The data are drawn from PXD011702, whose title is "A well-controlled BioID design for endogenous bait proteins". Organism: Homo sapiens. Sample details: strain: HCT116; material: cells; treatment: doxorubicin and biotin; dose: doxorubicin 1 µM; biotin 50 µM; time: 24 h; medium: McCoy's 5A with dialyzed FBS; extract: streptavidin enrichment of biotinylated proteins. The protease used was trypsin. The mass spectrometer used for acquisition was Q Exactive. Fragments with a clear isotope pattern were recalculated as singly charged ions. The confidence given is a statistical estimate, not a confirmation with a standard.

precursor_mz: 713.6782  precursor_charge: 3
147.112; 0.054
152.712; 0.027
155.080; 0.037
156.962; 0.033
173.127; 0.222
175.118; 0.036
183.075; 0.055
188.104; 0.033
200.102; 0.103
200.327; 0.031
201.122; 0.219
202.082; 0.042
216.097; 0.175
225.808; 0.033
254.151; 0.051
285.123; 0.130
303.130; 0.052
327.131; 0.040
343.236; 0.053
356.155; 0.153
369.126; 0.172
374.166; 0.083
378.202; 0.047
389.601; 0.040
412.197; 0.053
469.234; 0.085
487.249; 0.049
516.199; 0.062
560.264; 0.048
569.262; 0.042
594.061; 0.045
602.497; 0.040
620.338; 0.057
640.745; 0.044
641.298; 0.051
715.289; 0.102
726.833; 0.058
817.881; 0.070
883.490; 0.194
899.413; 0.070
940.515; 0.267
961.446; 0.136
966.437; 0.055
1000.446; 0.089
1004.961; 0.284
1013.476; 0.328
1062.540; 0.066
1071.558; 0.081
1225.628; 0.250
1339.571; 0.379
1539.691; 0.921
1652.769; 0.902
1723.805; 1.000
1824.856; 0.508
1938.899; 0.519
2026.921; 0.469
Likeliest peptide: ISNTAISISDHTALAQFC[+119.0041]K (90%)
Modifications: cysteinylation on C18 | Elemental formula: C90H147N25O31S2 | Precursor error: -0.4 ppm | Explained intensity: 74% | Observed mass: 2138.013 Da | Stretches of unproven order: S9-D10, A13-L14, A15-Q16
Annotated peaks:
| m/z | ion |
|---|---|
| 147.112 | y1 |
| 173.127 | a2 |
| 188.104 | NT-CO internal |
| 200.102 | AQ internal |
| 201.122 | b2 |
| 202.082 | SN internal |
| 216.097 | NT internal |
| 303.130 | SNT internal |
| 369.126 | y2 |
| 374.166 | SNTA internal |
| 469.234 | b5-H2O |
| 487.249 | b5 |
| 516.199 | y3 |
| 560.264 | y9-H2O++ |
| 569.262 | y9++ |
| 715.289 | y5 |
| 726.833 | y12++ |
| 817.881 | y14-H2O++ |
| 899.413 | y7 |
| 961.446 | y17-NH3++ |
| 1000.446 | y8 |
| 1004.961 | y18-NH3++ |
| 1013.476 | y18++ |
| 1339.571 | y11 |
| 1539.691 | y13 |
| 1652.769 | y14 |
| 1723.805 | y15 |
| 1824.856 | y16 |
| 1938.899 | y17 |